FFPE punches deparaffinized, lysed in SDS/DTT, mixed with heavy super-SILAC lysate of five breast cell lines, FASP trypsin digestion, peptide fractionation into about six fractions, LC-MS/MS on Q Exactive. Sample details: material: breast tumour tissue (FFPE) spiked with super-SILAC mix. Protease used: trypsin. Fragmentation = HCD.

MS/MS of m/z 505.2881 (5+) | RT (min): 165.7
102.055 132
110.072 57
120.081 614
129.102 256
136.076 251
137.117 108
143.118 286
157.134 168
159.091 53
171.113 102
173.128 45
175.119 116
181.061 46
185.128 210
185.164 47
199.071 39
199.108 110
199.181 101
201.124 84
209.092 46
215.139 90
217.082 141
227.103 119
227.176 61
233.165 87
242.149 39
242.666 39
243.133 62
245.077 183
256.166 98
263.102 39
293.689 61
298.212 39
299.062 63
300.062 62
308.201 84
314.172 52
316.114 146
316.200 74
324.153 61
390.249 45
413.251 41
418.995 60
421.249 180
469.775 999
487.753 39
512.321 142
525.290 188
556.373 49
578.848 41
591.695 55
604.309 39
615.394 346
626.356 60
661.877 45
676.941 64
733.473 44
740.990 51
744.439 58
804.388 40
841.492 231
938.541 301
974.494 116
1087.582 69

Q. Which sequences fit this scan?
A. GLKNVFDEAILAALEPPEPKKSR
Match probability: 99%
Could also be: n/a

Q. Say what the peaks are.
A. 175.119 -> y1 | 390.249 -> y3 | 615.394 -> y5 | 308.201 -> y5^2+ | 744.439 -> y6 | 841.492 -> y7 | 421.249 -> y7^2+ | 938.541 -> y8 | 469.775 -> y8^2+ | 626.356 -> y11^2+ | 661.877 -> y12^2+ | 171.113 -> b2 | 413.251 -> b4 | 512.321 -> b5 | 974.494 -> b9 | 487.753 -> b9^2+ | 1087.582 -> b10 | 525.290 -> y9-H2O^2+ | 143.118 -> a2 | 157.134 -> internal-AI-CO | 185.128 -> internal-AI | 199.108 -> internal-EP-CO | 199.181 -> internal-IL-CO | 209.092 -> internal-EP-H2O | 215.139 -> internal-LE-CO | 217.082 -> internal-DE-CO | 227.103 -> internal-EP | 227.176 -> internal-IL | 243.133 -> internal-LE | 245.077 -> internal-DE | 256.166 -> internal-LAA | 263.102 -> internal-FD | 298.212 -> internal-AIL | 314.172 -> internal-EAI | 316.114 -> internal-DEA | 102.055 -> immonium E | 120.081 -> immonium F

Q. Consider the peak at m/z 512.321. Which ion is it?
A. For m/z 512.321, the assignment is b5: the first 5 residues (GLKNV), charge 1+.

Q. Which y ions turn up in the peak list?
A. y1, y3, y5, y6, y7, y8, y11 and y12.

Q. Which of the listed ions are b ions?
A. b2, b4, b5, b9 and b10.